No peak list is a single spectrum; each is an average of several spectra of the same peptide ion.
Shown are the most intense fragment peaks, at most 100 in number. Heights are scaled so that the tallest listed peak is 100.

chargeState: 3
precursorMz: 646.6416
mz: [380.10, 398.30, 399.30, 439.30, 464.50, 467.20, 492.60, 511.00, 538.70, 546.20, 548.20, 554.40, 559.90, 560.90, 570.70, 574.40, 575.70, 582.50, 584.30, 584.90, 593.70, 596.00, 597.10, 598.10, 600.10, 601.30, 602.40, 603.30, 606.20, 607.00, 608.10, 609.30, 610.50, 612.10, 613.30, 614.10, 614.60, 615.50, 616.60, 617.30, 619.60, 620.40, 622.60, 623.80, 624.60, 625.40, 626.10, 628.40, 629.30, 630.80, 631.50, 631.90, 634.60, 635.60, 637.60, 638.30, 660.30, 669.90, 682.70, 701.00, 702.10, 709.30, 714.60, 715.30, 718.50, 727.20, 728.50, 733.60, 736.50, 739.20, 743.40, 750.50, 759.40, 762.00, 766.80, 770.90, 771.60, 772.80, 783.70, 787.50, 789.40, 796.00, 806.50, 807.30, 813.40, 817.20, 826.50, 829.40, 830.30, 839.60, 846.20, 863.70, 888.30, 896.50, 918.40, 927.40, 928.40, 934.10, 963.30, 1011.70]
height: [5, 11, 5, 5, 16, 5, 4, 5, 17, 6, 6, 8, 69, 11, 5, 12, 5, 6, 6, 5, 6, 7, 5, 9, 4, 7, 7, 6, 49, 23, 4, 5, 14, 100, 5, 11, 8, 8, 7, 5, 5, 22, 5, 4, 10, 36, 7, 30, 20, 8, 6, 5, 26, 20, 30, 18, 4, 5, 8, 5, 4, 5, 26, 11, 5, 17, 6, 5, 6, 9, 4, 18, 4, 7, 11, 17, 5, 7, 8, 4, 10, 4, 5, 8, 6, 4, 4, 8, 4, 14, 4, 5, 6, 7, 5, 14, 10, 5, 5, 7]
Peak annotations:
612.10: b10++ or b5
559.90: y13+++
606.20: y9++
714.60: y11++
750.50: b12++
770.90: y12++
727.20: b6
464.50: y7++
927.40: y7
839.60: y13++
715.30: y5
398.30: b3
928.40: y7 M+1
First choice: FLHITDM[+15.9949]HPDIYYEK (99%)
Modifications: oxidation on M7; Explained intensity: 34%; Bond coverage: 7 of 14; Protein's organism: Schizosaccharomyces pombe; Order taken from the database: F1-L2, T5-D6, M7-H8, P9-D10, I11-Y12, Y13-K15

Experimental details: Sample source (organism): Schizosaccharomyces pombe. The peptide ions were fragmented by CID. Expect fragment mass errors of up to 0.5 m/z.